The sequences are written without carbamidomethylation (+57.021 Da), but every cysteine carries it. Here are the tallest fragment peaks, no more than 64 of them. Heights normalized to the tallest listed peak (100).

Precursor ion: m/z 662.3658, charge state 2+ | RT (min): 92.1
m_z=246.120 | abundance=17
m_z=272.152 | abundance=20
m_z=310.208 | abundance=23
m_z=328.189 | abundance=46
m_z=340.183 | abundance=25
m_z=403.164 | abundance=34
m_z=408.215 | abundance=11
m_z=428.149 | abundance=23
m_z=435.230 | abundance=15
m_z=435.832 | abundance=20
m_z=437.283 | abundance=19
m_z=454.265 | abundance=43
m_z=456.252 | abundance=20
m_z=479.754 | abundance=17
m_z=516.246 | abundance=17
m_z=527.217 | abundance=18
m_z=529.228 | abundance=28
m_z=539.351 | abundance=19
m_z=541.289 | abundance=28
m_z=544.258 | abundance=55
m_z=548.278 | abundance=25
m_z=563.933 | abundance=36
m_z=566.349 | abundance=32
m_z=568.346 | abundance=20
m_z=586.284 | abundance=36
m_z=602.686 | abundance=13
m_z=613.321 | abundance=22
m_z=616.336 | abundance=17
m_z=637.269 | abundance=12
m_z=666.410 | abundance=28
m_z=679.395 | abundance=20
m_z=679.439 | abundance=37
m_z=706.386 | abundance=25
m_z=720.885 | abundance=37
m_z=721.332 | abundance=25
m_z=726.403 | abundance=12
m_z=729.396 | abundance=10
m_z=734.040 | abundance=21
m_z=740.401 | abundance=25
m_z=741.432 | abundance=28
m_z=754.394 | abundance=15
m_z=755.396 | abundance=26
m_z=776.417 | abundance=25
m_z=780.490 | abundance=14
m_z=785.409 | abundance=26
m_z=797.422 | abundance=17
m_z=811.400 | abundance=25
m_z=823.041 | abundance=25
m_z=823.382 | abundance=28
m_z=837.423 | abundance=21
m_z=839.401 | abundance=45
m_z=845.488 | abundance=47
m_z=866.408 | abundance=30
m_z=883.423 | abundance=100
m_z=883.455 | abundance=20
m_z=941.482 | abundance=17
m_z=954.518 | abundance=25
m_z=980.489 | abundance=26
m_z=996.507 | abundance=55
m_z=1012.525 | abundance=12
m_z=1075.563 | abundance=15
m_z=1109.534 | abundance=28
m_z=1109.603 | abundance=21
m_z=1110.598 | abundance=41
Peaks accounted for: y7 = 780.49; b5 = 544.26; b7 +PL = 754.39; b8 +E = 883.42; b9 +L = 996.51; b10 +I = 1109.60; b8-NH3 = 866.41; a7 = 726.40
Top hit: VGNCLPLELIPV
Match probability: 75%
Neutral mass: 1322.717 Da

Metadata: The peptides result from digestion with trypsin.